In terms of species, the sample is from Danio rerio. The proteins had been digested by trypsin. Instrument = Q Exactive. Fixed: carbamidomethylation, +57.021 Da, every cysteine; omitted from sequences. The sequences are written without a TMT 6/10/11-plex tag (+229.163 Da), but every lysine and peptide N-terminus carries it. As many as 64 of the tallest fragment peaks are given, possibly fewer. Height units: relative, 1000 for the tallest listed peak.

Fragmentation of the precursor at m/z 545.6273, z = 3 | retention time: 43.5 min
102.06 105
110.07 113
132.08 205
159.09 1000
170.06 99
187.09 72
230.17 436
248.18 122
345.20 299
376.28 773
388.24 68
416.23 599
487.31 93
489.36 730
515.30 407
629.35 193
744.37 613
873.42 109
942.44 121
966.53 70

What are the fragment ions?
- y1+, 376.28
- y2+, 489.36
- b1+, 345.20
- b2+, 416.23
- b3+, 515.30
- b4+, 629.35
- b5+, 744.37
- b6+, 873.42
- b7-H2O+, 942.44
- a2+, 388.24
- a3+, 487.31
- immonium E, 102.06
- immonium W, 159.09
- cleaved tag, 230.17

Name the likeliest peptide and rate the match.
DAVNDESWLK (prob. 99%)

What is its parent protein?
Malate dehydrogenase (mdh1aa, A0A8M1P861), residues 211 to 220.

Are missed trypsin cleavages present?
There are none.

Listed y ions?
y1 and y2.